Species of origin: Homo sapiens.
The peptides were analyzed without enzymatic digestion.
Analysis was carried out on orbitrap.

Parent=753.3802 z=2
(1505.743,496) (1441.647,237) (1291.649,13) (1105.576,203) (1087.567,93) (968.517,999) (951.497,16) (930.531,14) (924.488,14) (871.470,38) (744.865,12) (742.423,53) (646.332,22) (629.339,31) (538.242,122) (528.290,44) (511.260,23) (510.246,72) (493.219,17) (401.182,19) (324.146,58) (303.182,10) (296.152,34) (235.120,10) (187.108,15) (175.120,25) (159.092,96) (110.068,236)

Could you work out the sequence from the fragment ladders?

The precursor at m/z 753.3802 with charge 2+ has a neutral mass of 1504.746 Da.

y series, reading in from the C-terminus, initial value water plus a proton (19.018):
y1 175.120: +156.102 = R
y2 303.182: +128.062 = Q
y4 528.290: +225.108 = a gap that fits P + Q (order open)
y5 629.339: +101.049 = T
y6 742.423: +113.084 = L/I
y7 871.470: +129.047 = E
y8 968.517: +97.047 = P
y9 1105.576: +137.059 = H
y10 1291.649: +186.073 = W
From the last y ion to the intact peptide (MH+): 214.10 = a gap that fits D + V (order open)

b series, N-terminal end first, starting from the mass of a proton (1.007):
b? 401.182: +400.175 = residues left unassigned
b? 538.242: +137.060 = H

These steps get as far as <214.10>WHPELT<225.108>QR, leaving the gaps open. Mass does not tell L from I, so L stands for either.

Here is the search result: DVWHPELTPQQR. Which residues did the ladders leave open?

- DV: calculated 214.095, observed 214.10
- PQ: calculated 225.111, observed 225.108
The whole peptide comes to 1504.742 Da, against 1504.746 measured.

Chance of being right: 0.99
Peaks accounted for:
968.52: y8
1505.74: precursor
1105.58: y9
538.24: b4
159.09: immonium W
1087.57: y9-H2O
510.25: a4
324.15: WH internal
742.42: y6
528.29: y4
871.47: y7
296.15: WH-CO internal
629.34: y5
175.12: y1
511.26: y4-NH3
646.33: y10++
401.18: b3
951.50: y8-NH3
187.11: a2
1291.65: y10
744.87: precursor-NH3++
235.12: HP internal
303.18: y2